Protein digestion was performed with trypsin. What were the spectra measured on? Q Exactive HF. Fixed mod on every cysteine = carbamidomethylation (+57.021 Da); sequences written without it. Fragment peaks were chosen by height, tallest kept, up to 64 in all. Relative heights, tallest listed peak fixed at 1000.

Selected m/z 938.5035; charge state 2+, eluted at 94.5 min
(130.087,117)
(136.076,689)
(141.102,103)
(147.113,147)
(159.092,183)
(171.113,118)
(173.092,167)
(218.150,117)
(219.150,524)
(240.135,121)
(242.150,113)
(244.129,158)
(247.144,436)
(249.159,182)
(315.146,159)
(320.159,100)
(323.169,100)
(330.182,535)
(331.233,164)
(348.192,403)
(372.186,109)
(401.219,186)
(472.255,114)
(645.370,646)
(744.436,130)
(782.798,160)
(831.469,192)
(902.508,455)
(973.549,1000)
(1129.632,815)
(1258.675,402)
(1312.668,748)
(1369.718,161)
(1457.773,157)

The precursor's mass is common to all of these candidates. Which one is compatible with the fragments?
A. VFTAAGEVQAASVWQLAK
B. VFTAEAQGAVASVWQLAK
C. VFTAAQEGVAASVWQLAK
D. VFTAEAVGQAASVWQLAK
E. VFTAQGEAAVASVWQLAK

It is C, VFTAAQEGVAASVWQLAK. b and y ions that find a matching peak: 11 for A, 11 for B, 13 for C, 11 for D and 10 for E.

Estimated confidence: 99%
Assigned peaks:
* 130.087 = y1-NH3
* 147.113 = y1
* 159.092 = imm. W
* 171.113 = internal VA
* 173.092 = internal TA
* 218.150 = y2
* 219.150 = a2
* 242.150 = internal QL
* 244.129 = internal TAA
* 247.144 = b2
* 315.146 = internal WQ
* 320.159 = internal FTA
* 330.182 = b3-H2O
* 331.233 = y3
* 348.192 = b3
* 372.186 = internal TAAQ
* 401.219 = b4-H2O
* 472.255 = b5-H2O
* 645.370 = y5
* 744.436 = y6
* 831.469 = y7
* 902.508 = y8
* 973.549 = y9
* 1129.632 = y11
* 1258.675 = y12
* 1369.718 = y13-NH3
* 1457.773 = y14